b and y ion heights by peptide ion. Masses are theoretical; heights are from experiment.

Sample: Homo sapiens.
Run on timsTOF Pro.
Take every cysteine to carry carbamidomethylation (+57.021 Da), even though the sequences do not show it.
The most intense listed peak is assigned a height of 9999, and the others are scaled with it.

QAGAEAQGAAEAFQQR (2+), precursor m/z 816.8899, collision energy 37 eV
257.124; 5756 = b3
328.162; 8705 = b4
431.236; 6904 = y3
457.204; 4748 = b5
528.241; 8705 = b6
578.305; 7626 = y4
649.342; 5971 = y5
656.300; 9999 = b7
713.321; 3310 = b8
778.384; 6332 = y6
784.358; 7265 = b9
849.421; 8705 = y7
920.458; 3381 = y8
977.480; 8559 = y9
1055.475; 648 = b12
1105.538; 4101 = y10
1176.576; 7480 = y11
1305.618; 3381 = y12
1330.602; 2446 = b14
1376.655; 6474 = y13
1433.677; 2014 = y14

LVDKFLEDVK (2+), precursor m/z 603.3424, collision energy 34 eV
246.181; 2673 = y2
361.208; 4138 = y3
490.251; 3620 = y4
603.335; 9999 = y5
603.350; 1767 = b5
716.434; 2844 = b6
750.403; 5561 = y6
845.477; 3835 = b7
878.498; 4655 = y7
960.504; 2112 = b8
993.525; 3750 = y8
1092.594; 2198 = y9

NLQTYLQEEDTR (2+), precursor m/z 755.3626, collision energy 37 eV
391.194; 9999 = y3
457.241; 7211 = b4
620.304; 6440 = b5
777.337; 6152 = y6
890.421; 5961 = y7
1053.485; 8559 = y8
1154.532; 6347 = y9

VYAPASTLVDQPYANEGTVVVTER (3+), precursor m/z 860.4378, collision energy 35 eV
263.139; 4970 = b2
405.209; 5146 = y3
502.266; 5732 = b5
504.278; 6371 = y4
603.346; 3449 = y5
690.346; 5029 = b7
702.414; 8598 = y6
717.865; 4677 = y13^2
803.430; 5322 = b8
860.484; 5556 = y8
902.498; 9062 = b9
945.484; 8363 = y17^2
989.526; 9999 = y9
1017.525; 2339 = b10
1103.569; 3156 = y10
1123.569; 3742 = y21^2
1145.584; 5732 = b11
1174.606; 3156 = y11
1434.722; 1345 = y13
1476.737; 526 = b14

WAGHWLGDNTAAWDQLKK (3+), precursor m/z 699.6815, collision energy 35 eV
258.124; 7065 = b2
388.292; 4946 = y3
444.751; 4455 = y7^2
452.204; 9999 = b4
516.350; 6738 = y4
519.233; 3532 = b9^2
569.757; 6303 = b10^2
631.377; 8969 = y5
638.283; 3532 = b5
730.381; 4184 = y13^2
751.367; 7826 = b6
791.347; 2881 = b14^2
808.389; 3750 = b7
817.457; 6791 = y6
823.420; 4130 = y14^2
888.494; 6791 = y7
920.460; 7172 = y16^2
923.416; 3152 = b8
955.979; 4836 = y17^2
959.531; 4238 = y8
1037.459; 4077 = b9
1060.579; 3152 = y9
1138.506; 3859 = b10
1174.621; 2174 = y10
1209.544; 7660 = b11
1280.581; 3913 = b12
1346.670; 2445 = y12

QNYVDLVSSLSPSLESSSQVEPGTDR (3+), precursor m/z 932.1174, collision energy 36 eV
545.268; 6210 = y5
620.267; 2878 = b5
674.310; 3408 = y6
733.352; 2954 = b6
773.379; 9999 = y7
794.876; 7802 = y15^2
832.420; 4016 = b7
838.392; 8710 = y16^2
901.437; 757 = y8
919.452; 4091 = b8
981.966; 5229 = y19^2
1006.484; 9618 = b9
1162.533; 5605 = y11
1206.600; 5302 = b11
1291.576; 6059 = y12

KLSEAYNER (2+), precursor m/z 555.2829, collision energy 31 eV
242.186; 7568 = b2
418.204; 7382 = y3
581.268; 5795 = y4
652.305; 9721 = y5
781.348; 9252 = y6
868.380; 9999 = y7
981.464; 7382 = y8

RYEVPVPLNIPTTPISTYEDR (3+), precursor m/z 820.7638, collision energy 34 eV
290.146; 722 = y2
419.188; 549 = y3
421.232; 1947 = b7^2
449.214; 400 = b3
477.774; 903 = b8^2
490.738; 1389 = y8^2
534.795; 918 = b9^2
541.262; 283 = y9^2
548.283; 730 = b4
582.252; 651 = y4
591.338; 3178 = b10^2
639.864; 542 = b11^2
640.312; 3335 = y11^2
683.299; 353 = y5
696.854; 1577 = y12^2
744.404; 9999 = b6
770.332; 965 = y6
858.944; 769 = y15^2
883.416; 722 = y7
908.478; 651 = y16^2
954.541; 298 = b8
980.468; 3823 = y8
1006.539; 754 = y18^2
1068.584; 1452 = b9
1081.516; 377 = y9
1143.586; 589 = b20^2
1181.668; 3288 = b10
1182.564; 777 = y10
1279.616; 3564 = y11
1379.768; 628 = b12
1392.701; 644 = y12
1480.816; 856 = b13
1506.743; 526 = y13

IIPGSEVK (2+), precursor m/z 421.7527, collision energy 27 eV
246.181; 914 = y2
468.282; 795 = b5
519.277; 2795 = y5
616.330; 9999 = y6
729.414; 1297 = y7

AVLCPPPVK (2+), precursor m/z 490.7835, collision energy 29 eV
284.197; 2903 = b3
343.234; 2588 = y3
440.287; 6508 = y4
537.340; 9999 = y5
638.333; 1098 = b6
697.370; 392 = y6
735.386; 3371 = b7
810.454; 6982 = y7
909.523; 2196 = y8

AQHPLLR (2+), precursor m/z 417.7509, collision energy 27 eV
288.203; 3991 = y2
337.162; 5024 = b3
401.287; 3286 = y3
498.340; 7743 = y4
635.399; 9999 = y5
763.457; 469 = y6